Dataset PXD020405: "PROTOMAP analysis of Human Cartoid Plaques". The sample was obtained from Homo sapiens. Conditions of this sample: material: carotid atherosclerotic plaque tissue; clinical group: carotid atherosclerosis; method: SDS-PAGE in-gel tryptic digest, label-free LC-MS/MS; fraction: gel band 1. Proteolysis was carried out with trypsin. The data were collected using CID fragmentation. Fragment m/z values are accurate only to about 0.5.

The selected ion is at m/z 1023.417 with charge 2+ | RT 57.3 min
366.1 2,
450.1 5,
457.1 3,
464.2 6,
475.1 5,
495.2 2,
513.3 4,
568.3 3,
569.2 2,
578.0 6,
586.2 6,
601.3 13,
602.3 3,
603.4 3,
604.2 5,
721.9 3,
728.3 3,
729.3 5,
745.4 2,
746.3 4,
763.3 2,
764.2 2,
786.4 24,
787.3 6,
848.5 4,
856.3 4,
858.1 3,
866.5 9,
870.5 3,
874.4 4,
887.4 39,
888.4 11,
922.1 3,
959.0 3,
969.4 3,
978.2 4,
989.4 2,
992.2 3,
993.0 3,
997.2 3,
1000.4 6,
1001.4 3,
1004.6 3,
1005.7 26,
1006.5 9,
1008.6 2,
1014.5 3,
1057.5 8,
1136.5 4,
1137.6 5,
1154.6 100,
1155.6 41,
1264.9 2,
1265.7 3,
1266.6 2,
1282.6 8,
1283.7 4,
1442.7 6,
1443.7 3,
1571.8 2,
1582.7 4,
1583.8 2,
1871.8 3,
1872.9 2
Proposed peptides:
1. [+27.9949]-TGQC[+57.0215]EC[+57.0215]QPGITGQHC[+57.0215]ER, 0.85
2. another sequence or form, 0.15
Modified residues: formylation on the N-terminus, carbamidomethylation on C4, carbamidomethylation on C6 and carbamidomethylation on C15 | Elemental formula: C78H124N28O31S3 | Calculated monoisotopic mass: 2044.8149 Da | Share of listed intensity explained: 79% | Backbone bonds with an ion: 14 of 16 | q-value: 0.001 | Organism: Homo sapiens
Annotated peaks: y3 (464.2) | y4 (601.3) | y5 (729.3) | y6 (786.4) | y7 (887.4) | y8 (1000.4) | y9 (1057.5) | y10 (1154.6) | y10^2+ (578.0) | y11 (1282.6) | y12 (1442.7) | y12^2+ (721.9) | y13 (1571.8) | y14^2+ (866.5) | y16^2+ (959.0) | b4 (475.1) | b5 (604.2) | b6 (764.2) | b8 (989.4) | b14 (1582.7) | b16 (1871.8) | y10-H2O (1136.5) | y10-NH3 (1137.6) | y11-NH3 (1265.7) | b4-H2O (457.1) | b5-H2O (586.2) | b6-H2O (746.3) | b7-H2O (874.4) | parent-H2O^2+ (1014.5) | y4 M+1 (602.3) | y6 M+1 (787.3) | y7 M+1 (888.4) | y8 M+1 (1001.4) | y10 M+1 (1155.6) | y11-NH3 M+1 (1266.6) | y11 M+1 (1283.7) | y12 M+1 (1443.7) | b14 M+1 (1583.8) | b16 M+1 (1872.9)